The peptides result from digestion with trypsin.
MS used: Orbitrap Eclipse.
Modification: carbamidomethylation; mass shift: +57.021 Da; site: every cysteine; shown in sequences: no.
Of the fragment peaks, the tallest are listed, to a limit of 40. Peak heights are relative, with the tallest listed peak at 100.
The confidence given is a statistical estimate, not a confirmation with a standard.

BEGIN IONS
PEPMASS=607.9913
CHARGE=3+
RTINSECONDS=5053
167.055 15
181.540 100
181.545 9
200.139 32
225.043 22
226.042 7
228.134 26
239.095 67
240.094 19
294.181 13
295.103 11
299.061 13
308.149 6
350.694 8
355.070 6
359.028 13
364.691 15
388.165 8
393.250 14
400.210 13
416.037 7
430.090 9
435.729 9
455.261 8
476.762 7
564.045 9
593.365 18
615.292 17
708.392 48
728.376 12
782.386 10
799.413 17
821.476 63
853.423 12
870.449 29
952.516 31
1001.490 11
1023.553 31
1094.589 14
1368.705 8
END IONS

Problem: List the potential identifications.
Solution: NIVQCLAAMLDTVVFK, very high, 99%

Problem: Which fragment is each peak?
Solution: {"a2": 200.139, "b2": 228.134, "y2": 294.181, "internal VQC": 388.165, "y3": 393.250, "b4": 455.261, "y8^2": 476.762, "y5": 593.365, "b5": 615.292, "y6": 708.392, "b6": 728.376, "b7-17": 782.386, "b7": 799.413, "y7": 821.476, "b8-17": 853.423, "b8": 870.449, "y8": 952.516, "b9": 1001.490, "y9": 1023.553, "y10": 1094.589}